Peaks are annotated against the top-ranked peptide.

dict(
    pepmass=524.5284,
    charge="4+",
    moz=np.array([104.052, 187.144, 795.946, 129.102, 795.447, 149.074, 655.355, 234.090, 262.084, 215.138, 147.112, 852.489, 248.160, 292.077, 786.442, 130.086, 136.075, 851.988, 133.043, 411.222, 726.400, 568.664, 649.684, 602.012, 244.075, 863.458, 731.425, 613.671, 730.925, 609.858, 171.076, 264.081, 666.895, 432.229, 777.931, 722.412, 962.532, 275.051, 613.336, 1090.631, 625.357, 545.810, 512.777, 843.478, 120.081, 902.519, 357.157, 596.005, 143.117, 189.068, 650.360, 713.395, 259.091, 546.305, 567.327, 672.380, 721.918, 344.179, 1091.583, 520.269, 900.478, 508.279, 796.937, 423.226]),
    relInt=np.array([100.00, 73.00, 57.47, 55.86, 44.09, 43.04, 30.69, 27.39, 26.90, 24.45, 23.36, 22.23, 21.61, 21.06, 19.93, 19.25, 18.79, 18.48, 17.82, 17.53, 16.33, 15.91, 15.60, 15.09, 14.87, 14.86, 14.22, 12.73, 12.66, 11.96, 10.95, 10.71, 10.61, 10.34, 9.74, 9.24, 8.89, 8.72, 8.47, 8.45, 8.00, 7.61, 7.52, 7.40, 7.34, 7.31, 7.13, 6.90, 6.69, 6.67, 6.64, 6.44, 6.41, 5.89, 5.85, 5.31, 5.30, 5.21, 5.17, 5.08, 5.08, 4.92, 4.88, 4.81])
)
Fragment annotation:
147.11: y1 +K
248.16: y2 +T
411.22: y3 +Y
625.36: y5 +TI
726.40: y6 +T
863.46: y7 +H
432.23: y7^2
962.53: y8 +V
1090.63: y9 +K
545.81: y9^2
609.86: y10^2 +K
730.93: y12^2 +EL
795.45: y13^2 +E
851.99: y14^2 +I
902.52: y15^2 +T
602.01: y15^3
655.36: y16^3 +C[+57.0215]
292.08: b2 +MC[+57.0215]
129.10: y1-H2O
130.09: y1-NH3
423.23: y7-H2O^2
721.92: y12-H2O^2
722.41: y12-NH3^2
786.44: y13-H2O^2
843.48: y14-NH3^2
264.08: a2
520.27: precursor-NH3^4
187.14: internal TI-CO
215.14: internal TI
234.09: internal C[+57.0215]T-CO
244.08: internal C[+57.0215]T-H2O
259.09: internal EE
262.08: internal C[+57.0215]T
344.18: internal TIE
104.05: M immonium
133.04: C(cam) immonium
136.08: Y immonium
731.43: y12^2 M+1
795.95: y13^2 M+1
852.49: y14^2 M+1
Candidate sequences:
1. MC[+57.0215]TIEELKKVHTTIYTK - 99%
Modified residues: carbamidomethylation on C2
Observed mass: 2094.084 Da
Residues whose order the peaks leave open: E6-L7, T13-I14

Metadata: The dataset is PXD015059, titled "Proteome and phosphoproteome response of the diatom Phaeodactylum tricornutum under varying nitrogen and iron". Conditions of this sample: organism: Phaeodactylum tricornutum; material: cells. The proteins were cleaved with trypsin. Instrument | LTQ Orbitrap Velos.